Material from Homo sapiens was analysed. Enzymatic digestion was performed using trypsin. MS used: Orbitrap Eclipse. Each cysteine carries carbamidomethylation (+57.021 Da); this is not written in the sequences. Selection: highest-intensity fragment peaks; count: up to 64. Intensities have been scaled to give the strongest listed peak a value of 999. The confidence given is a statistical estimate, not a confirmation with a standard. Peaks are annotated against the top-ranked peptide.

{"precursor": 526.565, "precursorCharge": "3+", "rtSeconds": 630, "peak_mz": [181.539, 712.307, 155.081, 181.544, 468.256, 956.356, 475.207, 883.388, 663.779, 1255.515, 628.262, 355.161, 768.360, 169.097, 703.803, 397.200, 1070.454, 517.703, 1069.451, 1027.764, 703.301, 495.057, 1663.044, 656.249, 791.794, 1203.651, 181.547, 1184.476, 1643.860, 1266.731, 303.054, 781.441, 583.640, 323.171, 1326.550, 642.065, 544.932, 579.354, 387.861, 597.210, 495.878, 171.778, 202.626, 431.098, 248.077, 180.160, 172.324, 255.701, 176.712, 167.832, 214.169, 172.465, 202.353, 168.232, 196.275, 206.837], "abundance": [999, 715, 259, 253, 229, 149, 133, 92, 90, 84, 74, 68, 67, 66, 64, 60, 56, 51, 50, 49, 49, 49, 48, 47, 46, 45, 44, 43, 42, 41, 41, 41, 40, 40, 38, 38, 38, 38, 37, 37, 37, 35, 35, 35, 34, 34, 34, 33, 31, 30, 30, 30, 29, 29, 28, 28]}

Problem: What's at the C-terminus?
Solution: K, that is, lysine.

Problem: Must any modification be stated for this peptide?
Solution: The answer is no.

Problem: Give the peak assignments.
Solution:
- 468.256: y4
- 768.360: y7
- 883.388: y8
- 1069.451: y10
- 1184.476: y11
- 1255.515: y12
- 628.262: y12 2+
- 1326.550: y13
- 663.779: y13 2+
- 712.307: y14 2+
- 475.207: y14 3+
- 155.081: b2
- 323.171: b4
- 703.301: y14-H2O 2+
- 355.161: internal PAAD
- 703.803: y14-H2O 2+ isotope
- 1070.454: y10 isotope

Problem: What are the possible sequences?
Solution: GPPAADGEDGQDPHSK 0.99